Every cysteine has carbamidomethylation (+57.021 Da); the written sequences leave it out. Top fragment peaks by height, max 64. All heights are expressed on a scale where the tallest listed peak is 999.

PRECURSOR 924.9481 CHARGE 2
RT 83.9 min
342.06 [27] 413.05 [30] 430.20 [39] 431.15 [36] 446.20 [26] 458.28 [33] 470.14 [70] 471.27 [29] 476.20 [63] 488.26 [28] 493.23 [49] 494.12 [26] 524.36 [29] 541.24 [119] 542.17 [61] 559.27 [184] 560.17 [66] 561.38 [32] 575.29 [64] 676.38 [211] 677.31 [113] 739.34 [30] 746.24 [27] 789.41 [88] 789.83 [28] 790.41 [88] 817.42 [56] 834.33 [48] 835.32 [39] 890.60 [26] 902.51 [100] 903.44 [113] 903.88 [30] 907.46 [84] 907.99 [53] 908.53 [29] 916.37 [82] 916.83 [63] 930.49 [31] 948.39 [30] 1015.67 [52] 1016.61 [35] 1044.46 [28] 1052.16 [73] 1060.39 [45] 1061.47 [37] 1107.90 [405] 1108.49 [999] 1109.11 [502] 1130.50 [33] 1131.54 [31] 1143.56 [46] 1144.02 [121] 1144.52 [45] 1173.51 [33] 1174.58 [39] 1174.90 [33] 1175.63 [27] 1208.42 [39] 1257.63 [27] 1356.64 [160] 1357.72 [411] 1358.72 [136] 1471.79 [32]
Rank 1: YGSANPEDILLTENQGK - very high
Theoretical neutral mass: 1847.8901 Da | Precursor mass error: -4.6 ppm | Matched intensity: 21% | Cleavages seen: 7 of 16 | Protein: Serine/threonine-protein phosphatase (AB1Y20_007854, A0AB34IUW8) | Protein's organism: Prymnesium parvum | Order taken from the database: Y1-N5, P6-D8, N14-K17
Peaks accounted for:
y4 446.20
b5-NH3 476.20
b5 493.23
y5 575.29
y6 676.38
y6 isotope 677.31
y7 789.41
b8 834.33
y8 902.51
b9-NH3 930.49
y9 1015.67
y9 isotope 1016.61
b10 1060.39
b10 isotope 1061.47
b11 1173.51
b12-NH3 1257.63
y12 1356.64

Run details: Source species: Prymnesium parvum. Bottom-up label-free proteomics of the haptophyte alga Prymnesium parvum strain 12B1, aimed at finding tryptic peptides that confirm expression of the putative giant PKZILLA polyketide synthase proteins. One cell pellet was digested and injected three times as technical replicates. Recorded for this sample: strain: 12B1; material: lyophilized cell pellet; extract: tryptic peptides (urea/SDS lysate). The proteins had been digested by trypsin. Spectra were acquired by CID fragmentation; the instrument was Orbitrap Fusion. Fragment m/z values are accurate only to about 0.5.